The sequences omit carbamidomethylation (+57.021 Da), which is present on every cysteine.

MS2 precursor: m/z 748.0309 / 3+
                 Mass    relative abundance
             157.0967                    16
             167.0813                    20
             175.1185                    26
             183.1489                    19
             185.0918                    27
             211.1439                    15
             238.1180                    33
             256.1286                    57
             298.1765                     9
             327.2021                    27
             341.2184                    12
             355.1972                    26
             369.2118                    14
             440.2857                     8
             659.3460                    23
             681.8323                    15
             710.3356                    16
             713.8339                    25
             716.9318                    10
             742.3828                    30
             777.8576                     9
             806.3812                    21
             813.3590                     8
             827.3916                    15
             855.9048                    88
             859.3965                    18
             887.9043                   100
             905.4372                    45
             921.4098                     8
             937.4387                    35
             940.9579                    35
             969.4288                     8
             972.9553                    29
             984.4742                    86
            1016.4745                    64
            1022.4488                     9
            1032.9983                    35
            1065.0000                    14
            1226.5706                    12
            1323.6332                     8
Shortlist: unidentified
Neutral mass: 2241.071 Da

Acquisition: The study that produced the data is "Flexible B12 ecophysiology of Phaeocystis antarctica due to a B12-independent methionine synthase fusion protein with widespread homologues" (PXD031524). Source species: Phaeocystis antarctica. Enzyme: trypsin. These spectra were measured on Q Exactive.